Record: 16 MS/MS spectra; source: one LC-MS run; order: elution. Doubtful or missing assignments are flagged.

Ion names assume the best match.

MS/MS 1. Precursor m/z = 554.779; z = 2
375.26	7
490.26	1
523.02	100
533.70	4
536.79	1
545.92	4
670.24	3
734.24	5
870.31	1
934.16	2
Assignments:
375.26  y3
734.24  b4
545.92  precursor-H2O(2+)
Candidates: {"[TMT6plex]-MEEDSIR": "outside chance, 35%", "[TMT6plex]-M[Oxidation]IEDAER": "outside chance, 35%"}
Different peptides fit this precursor.

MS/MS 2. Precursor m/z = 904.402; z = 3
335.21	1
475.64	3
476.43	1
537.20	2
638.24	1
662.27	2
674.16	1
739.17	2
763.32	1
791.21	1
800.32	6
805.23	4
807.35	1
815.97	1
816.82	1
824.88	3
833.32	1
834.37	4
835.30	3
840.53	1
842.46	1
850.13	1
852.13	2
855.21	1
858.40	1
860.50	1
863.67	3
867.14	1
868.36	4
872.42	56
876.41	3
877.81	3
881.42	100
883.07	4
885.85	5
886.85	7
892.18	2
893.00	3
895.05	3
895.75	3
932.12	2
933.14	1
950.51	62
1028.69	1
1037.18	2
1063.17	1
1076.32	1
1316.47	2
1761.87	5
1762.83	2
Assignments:
537.20  y4
950.51  y8
475.64  y8(2+)
834.37  b6
824.88  b13(2+)
1761.87  b14
881.42  b14(2+)
872.42  b14-H2O(2+)
1762.83  b14+i
Candidates: {"[TMT6plex]-GNNFTANQNNDDNIPNTTSDC[Carbamidomethyl]R": "probable, 90%"}
Monoisotopic mass: 2710.1840 Da | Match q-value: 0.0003

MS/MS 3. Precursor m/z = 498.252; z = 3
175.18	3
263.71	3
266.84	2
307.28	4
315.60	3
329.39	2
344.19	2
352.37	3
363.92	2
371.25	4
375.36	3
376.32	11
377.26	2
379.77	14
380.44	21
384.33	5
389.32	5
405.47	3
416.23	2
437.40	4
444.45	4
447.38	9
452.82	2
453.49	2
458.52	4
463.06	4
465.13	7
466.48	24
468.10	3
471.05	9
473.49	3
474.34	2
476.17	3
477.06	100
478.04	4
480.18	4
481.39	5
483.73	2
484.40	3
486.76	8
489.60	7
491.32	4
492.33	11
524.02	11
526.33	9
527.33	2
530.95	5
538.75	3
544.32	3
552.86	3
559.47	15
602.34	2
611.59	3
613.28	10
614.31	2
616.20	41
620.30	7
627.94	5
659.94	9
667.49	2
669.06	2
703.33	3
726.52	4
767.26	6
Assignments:
175.18  y1
389.32  y3
526.33  y4
613.28  y5
307.28  y5(2+)
726.52  y6
344.19  b1
491.32  b2
620.30  b3
767.26  b4
552.86  b7(2+)
659.94  b9(2+)
492.33  precursor-H2O(3+)
527.33  y4+i
614.31  y5+i
Candidates: {"[TMT6plex]-NFEM[Oxidation]LSHVDR": "secure, 99%"}
Monoisotopic mass: 1491.7343 Da | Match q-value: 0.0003

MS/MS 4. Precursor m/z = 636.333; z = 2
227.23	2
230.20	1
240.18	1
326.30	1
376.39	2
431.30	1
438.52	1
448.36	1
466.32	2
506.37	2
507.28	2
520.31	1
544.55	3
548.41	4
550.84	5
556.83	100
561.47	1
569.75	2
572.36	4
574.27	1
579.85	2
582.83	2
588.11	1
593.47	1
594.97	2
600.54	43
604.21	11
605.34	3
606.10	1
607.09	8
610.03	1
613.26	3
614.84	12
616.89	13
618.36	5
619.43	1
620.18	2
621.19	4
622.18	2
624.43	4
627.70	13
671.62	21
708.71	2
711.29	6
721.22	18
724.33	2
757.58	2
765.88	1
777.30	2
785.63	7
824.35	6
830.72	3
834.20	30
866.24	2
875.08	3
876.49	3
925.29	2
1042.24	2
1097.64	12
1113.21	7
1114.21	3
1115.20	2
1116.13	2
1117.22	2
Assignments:
548.41  b3
711.29  b4
824.35  b5
1097.64  b8
Candidates: {"[TMT6plex]-GNFYITGDR": "probable, 90%"}
Monoisotopic mass: 1270.6509 Da | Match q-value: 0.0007

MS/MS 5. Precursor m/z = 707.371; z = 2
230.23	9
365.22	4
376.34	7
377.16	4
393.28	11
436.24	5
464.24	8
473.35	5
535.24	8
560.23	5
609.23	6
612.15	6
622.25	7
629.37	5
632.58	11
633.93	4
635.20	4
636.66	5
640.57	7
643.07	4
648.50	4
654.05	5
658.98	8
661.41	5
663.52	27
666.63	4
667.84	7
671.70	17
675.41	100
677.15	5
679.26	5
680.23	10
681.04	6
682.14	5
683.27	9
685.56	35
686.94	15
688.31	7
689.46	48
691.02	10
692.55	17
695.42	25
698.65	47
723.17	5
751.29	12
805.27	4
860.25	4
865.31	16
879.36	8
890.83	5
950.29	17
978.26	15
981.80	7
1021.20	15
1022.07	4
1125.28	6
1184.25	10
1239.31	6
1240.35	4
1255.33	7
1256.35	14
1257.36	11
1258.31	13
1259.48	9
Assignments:
879.36  y7
950.29  y8
1021.20  y9
393.28  b1
464.24  b2
535.24  b3
622.25  b4
751.29  b5
865.31  b6
978.26  b7
1125.28  b8
365.22  a1
698.65  precursor-H2O(2+)
1022.07  y9+i
Candidates: {"[TMT6plex]-YAASENIFNR": "secure, 99%"}
Monoisotopic mass: 1412.7251 Da | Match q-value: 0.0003

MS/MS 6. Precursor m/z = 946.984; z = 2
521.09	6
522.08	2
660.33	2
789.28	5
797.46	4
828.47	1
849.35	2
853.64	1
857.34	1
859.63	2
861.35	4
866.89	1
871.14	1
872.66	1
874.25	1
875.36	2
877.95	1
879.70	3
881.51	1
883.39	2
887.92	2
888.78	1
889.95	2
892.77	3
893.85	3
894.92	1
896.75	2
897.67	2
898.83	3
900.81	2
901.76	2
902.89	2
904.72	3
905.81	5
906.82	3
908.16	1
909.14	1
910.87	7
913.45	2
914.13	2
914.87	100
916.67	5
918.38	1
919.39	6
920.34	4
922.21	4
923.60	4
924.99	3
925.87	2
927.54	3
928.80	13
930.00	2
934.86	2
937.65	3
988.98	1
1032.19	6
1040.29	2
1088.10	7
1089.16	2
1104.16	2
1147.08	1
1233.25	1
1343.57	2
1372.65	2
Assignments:
789.28  y7
861.35  b5
Candidates: {"[TMT6plex]-QQM[Oxidation]LDQDELLASTR": "probable, 90%"}
Monoisotopic mass: 1891.9512 Da | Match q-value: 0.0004

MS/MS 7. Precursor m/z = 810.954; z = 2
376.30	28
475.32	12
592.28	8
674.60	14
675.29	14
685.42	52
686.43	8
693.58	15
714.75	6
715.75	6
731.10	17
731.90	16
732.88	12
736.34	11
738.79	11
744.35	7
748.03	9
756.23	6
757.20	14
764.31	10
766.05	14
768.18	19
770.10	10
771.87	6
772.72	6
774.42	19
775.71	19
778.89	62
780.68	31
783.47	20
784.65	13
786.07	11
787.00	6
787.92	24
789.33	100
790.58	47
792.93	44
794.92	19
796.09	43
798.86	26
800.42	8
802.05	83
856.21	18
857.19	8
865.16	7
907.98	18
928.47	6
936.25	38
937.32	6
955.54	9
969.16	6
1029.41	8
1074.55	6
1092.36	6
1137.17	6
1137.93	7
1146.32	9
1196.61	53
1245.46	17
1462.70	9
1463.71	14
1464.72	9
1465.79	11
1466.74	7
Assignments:
376.30  y1
475.32  y2
685.42  y4
756.23  y5
928.47  y7
1029.41  y8
592.28  b4
865.16  b7
936.25  b8
1146.32  b10
1245.46  b11
675.29  b5-H2O
802.05  precursor-H2O(2+)
686.43  y4+i
937.32  b8+i
Candidates: {"[TMT6plex]-GSSMTDGAPLVK[TMT6plex]": "secure, 99%"}
Monoisotopic mass: 1619.8958 Da | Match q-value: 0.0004

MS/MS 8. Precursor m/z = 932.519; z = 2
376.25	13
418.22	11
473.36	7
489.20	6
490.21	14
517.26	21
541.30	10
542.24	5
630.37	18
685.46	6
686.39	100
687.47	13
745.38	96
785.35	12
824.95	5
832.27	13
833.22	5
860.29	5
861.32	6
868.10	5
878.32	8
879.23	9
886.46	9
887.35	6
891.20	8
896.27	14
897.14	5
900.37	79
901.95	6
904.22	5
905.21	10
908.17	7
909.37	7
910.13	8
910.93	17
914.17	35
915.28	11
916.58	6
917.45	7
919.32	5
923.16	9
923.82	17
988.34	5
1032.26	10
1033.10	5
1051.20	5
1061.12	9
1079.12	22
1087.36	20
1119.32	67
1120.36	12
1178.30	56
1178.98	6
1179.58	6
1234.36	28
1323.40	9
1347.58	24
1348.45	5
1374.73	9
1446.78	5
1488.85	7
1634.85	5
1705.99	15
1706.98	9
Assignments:
376.25  y1
490.21  y2
686.39  y4
785.35  y5
1032.26  y7
1119.32  y8
1234.36  y9
1347.58  y10
1446.78  y11
418.22  b2
517.26  b3
630.37  b4
745.38  b5
832.27  b6
919.32  b7
1178.30  b9
1374.73  b11
1488.85  b12
489.20  a3
923.16  precursor-H2O(2+)
687.47  y4+i
833.22  b6+i
1033.10  y7+i
1120.36  y8+i
1348.45  y10+i
Candidates: {"[TMT6plex]-STVIDSSC[Carbamidomethyl]VPVNK[TMT6plex]": "secure, 99%"}
Monoisotopic mass: 1863.0177 Da | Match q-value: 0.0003

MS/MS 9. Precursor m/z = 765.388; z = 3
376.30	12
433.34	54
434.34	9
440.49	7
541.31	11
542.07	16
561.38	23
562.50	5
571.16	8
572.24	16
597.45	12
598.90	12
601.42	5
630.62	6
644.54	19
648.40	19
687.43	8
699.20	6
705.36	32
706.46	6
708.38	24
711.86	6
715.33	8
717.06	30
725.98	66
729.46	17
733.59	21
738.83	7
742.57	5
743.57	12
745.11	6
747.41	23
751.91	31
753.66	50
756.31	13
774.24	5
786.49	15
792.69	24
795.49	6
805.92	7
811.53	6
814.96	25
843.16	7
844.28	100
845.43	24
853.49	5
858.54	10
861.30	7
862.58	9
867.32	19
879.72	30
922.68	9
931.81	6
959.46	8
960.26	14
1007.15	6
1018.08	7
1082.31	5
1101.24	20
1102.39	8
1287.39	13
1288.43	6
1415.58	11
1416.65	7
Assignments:
376.30  y1
433.34  y2
561.38  y3
648.40  y4
705.36  y5
792.69  y6
879.72  y7
440.49  y7(2+)
597.45  y9(2+)
725.98  y11(2+)
862.58  y14(2+)
715.33  b5
844.28  b6
644.54  b9(2+)
1415.58  b10
708.38  b10(2+)
751.91  b11(2+)
795.49  b12(2+)
867.32  b14(2+)
960.26  b16(2+)
717.06  y11-H2O(2+)
853.49  y14-H2O(2+)
786.49  b12-H2O(2+)
814.96  b13-H2O(2+)
858.54  b14-H2O(2+)
922.68  b15-H2O(2+)
434.34  y2+i
562.50  y3+i
706.46  y5+i
845.43  b6+i
1416.65  b10+i
Candidates: {"[TMT6plex]-LIDGSEPC[Carbamidomethyl]WQSSGSQGK[TMT6plex]": "secure, 99%"}
Monoisotopic mass: 2293.1414 Da | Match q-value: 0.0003

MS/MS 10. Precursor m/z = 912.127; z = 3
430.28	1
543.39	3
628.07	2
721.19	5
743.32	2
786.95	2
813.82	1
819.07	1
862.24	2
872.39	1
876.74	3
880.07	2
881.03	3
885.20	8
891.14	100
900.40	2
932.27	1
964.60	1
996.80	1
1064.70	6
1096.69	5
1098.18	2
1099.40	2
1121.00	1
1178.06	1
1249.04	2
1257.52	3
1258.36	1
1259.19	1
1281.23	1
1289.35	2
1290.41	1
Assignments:
628.07  y12(2+)
721.19  y14(2+)
1096.69  y20(2+)
543.39  b3
Candidates: {"[TMT6plex]-SLLPNYTM[Oxidation]EGERPEEGVAGGLNR": "probable, 90%"}
Monoisotopic mass: 2733.3595 Da | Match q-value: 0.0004

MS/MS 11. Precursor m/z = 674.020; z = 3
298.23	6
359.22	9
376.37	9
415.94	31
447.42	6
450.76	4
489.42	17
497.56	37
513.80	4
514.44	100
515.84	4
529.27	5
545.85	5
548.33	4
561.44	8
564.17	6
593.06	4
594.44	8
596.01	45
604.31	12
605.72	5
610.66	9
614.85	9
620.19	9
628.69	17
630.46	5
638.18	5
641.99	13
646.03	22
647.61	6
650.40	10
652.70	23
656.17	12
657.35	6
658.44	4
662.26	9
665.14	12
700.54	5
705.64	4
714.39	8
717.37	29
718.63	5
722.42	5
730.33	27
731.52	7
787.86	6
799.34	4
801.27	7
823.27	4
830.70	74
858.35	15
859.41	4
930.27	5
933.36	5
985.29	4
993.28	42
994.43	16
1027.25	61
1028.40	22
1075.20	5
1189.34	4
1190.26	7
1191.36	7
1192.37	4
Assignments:
730.33  y6
801.27  y7
1027.25  y9
514.44  y9(2+)
596.01  y10(2+)
652.70  y11(2+)
604.31  b4
717.37  b5
359.22  b5(2+)
830.70  b6
415.94  b6(2+)
993.28  b7
497.56  b7(2+)
545.85  b8(2+)
610.66  b9(2+)
646.03  b10(2+)
731.52  y6+i
994.43  b7+i
1028.40  y9+i
Candidates: {"[TMT6plex]-SDTAIIYPEAPEELSR": "probable, 90%"}
Monoisotopic mass: 2019.0363 Da | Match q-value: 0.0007

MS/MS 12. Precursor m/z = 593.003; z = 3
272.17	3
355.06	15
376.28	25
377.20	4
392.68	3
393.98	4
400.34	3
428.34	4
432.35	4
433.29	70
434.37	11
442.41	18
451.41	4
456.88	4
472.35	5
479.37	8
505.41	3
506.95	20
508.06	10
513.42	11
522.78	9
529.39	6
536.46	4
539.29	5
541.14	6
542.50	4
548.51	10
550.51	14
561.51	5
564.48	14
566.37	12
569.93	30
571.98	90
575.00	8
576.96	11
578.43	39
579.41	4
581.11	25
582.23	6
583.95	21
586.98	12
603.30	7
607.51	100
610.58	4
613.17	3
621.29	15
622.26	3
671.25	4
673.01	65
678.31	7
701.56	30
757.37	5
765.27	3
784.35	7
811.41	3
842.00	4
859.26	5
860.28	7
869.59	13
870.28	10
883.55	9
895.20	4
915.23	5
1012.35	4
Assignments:
376.28  y1
433.29  y2
564.48  y3
621.29  y4
678.31  y5
765.27  y6
542.50  b3
671.25  b4
784.35  b5
883.55  b6
442.41  b6(2+)
506.95  b7(2+)
550.51  b8(2+)
578.43  b9(2+)
607.51  b10(2+)
673.01  b11(2+)
603.30  y4-H2O
569.93  b9-H2O(2+)
701.56  b12(2+) or y12-H2O(2+)
586.98  precursor-H2O(3+)
377.20  y1+i
434.37  y2+i
622.26  y4+i
Candidates: {"[TMT6plex]-QAIELVESGGMGK[TMT6plex]": "secure, 99%"}
Monoisotopic mass: 1775.9857 Da | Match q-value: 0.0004

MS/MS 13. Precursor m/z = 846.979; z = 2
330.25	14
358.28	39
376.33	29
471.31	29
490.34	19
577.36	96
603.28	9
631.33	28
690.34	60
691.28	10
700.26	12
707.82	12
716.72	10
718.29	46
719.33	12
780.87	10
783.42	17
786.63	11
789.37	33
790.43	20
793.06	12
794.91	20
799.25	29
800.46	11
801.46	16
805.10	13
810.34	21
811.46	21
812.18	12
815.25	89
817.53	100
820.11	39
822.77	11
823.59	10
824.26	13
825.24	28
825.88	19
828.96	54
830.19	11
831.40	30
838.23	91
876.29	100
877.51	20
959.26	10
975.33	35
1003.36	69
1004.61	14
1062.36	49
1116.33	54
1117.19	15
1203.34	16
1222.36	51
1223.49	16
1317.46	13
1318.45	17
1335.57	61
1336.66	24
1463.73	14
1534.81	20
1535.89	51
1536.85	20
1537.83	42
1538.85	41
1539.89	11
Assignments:
376.33  y1
490.34  y2
577.36  y3
690.34  y4
876.29  y5
975.33  y6
1062.36  y7
1222.36  y8
1335.57  y9
471.31  b2
631.33  b3
718.29  b4
817.53  b5
1003.36  b6
1116.33  b7
1203.34  b8
1317.46  b9
700.26  b4-H2O
799.25  b5-H2O
330.25  a1
603.28  a3
358.28  b1 or y1-H2O
838.23  precursor-H2O(2+)
691.28  y4+i
719.33  b4+i
1117.19  b7+i
1223.49  y8+i
1336.66  y9+i
Candidates: {"[TMT6plex]-QLC[Carbamidomethyl]SVWISNK[TMT6plex]": "secure, 99%"}
Monoisotopic mass: 1691.9435 Da | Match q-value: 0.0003

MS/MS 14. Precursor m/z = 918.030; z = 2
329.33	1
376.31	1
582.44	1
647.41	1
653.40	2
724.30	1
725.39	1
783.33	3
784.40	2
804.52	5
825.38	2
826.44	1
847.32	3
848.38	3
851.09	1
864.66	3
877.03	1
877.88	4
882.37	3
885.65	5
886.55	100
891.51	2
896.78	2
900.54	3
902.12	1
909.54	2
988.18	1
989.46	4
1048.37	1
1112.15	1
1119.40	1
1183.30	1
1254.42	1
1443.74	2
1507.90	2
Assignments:
847.32  y5
724.30  b6
825.38  b7
Candidates: {"[TMT6plex]-VGPVAATYPM[Oxidation]LNK[TMT6plex]": "probable, 90%"}
Monoisotopic mass: 1834.0428 Da | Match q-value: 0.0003

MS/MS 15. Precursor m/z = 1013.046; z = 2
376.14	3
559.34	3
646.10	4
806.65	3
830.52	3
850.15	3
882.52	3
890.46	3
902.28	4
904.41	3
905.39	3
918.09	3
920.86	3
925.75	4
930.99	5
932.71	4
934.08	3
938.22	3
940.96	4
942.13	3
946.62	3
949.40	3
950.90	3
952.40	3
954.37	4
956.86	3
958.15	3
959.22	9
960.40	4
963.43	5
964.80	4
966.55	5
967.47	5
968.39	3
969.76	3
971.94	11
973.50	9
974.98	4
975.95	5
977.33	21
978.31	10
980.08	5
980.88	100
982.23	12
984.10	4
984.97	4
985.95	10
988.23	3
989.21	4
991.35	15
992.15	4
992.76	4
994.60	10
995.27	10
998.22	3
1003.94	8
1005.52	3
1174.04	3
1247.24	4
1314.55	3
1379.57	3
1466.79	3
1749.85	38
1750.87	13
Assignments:
376.14  y1
806.65  y5
1466.79  y11
559.34  b3
830.52  b6
959.22  b7
1003.94  precursor-H2O(2+)
960.40  b7+i
Candidates: {"[TMT6plex]-ISESPSEIM[Oxidation]ESLTK[TMT6plex]": "probable, 90%"}
Monoisotopic mass: 2024.0753 Da | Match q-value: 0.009

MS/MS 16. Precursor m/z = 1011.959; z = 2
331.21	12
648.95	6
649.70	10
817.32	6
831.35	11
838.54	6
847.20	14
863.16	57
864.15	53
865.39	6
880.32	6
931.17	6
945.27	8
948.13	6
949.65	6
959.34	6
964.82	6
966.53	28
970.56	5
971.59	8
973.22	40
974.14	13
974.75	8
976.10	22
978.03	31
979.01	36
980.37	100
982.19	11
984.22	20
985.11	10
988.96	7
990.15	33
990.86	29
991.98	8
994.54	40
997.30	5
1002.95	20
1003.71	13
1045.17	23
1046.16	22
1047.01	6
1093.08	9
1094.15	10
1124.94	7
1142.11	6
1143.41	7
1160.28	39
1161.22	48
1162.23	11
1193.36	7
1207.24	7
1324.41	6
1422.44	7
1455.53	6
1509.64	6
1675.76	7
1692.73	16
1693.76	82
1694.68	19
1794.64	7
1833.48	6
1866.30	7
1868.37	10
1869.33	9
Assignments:
863.16  y6
978.03  y7
1093.08  y8
1692.73  y14
847.20  y14(2+)
331.21  b1
817.32  b6
1045.17  b8
1160.28  b9
1143.41  b9-NH3
1002.95  precursor-H2O(2+)
Candidates: {"[TMT6plex]-TPSSNTLDDYMSC[Carbamidomethyl]FR": "probable, 90%"}
Monoisotopic mass: 2021.9026 Da | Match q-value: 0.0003

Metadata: Species: Homo sapiens. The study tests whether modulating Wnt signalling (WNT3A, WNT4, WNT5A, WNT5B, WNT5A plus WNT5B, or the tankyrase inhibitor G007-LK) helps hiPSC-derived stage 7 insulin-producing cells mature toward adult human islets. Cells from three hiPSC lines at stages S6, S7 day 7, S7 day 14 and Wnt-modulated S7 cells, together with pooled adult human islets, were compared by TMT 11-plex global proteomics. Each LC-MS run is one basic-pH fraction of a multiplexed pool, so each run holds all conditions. The sample: run type: fraction series; material: hiPSC-derived pancreatic endocrine cells and adult pancreatic islets (mixed in TMT pool); extract: basic pH reversed-phase peptide fraction. Peptides were produced with trypsin as the protease. Tandem mass spectra were obtained on Orbitrap Fusion by means of CID fragmentation. Expect fragment mass errors of up to 0.5 m/z.